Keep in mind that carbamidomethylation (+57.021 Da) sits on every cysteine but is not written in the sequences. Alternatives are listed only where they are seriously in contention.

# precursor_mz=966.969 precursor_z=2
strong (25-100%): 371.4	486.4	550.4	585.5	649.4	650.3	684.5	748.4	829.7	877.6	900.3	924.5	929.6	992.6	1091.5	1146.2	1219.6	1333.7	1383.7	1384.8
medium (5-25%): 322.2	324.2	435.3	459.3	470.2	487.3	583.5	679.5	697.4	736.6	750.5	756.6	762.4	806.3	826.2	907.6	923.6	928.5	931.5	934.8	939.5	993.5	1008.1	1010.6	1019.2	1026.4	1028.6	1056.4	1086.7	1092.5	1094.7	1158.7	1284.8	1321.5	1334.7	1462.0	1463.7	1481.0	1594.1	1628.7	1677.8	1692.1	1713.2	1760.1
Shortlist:
- LQQ[+0.9840]TQNQVDEVVDIM[+15.9949]R (prob. 45%)
- LQ[+0.9840]QTQNQVDEVVDIM[+15.9949]R (prob. 40%)
- LQQTQ[+0.9840]NQVDEVVDIM[+15.9949]R (prob. 5%)
Measured neutral mass: 1931.923 Da
Fragment ions, taking the likeliest candidate: 322.2 -> y2 +M[+15.9949]R | 435.3 -> y3 +I | 550.4 -> y4 +D | 649.4 -> y5 +V | 748.4 -> y6 +V | 877.6 -> y7 +E | 992.6 -> y8 +D | 1091.5 -> y9 +V | 1219.6 -> y10 +Q | 1333.7 -> y11 +N | 371.4 -> b3 +LQQ[+0.9840] | 1056.4 -> b9 | 1383.7 -> b12 +EVV | 583.5 -> b5-NH3 | 697.4 -> b6-NH3 | 923.6 -> b8-H2O | 924.5 -> b8-NH3 | 1028.6 -> a9 | 650.3 -> y5 isotope | 993.5 -> y8 isotope | 1092.5 -> y9 isotope | 1334.7 -> y11 isotope | 1384.8 -> b12 isotope

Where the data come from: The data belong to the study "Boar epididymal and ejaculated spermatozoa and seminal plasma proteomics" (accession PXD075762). Origin (species): Sus scrofa domesticus. Digestion protease: trypsin. The instrument was LTQ Orbitrap Velos, and the fragmentation method was CID. MS2 resolution: low (0.5 m/z tolerance).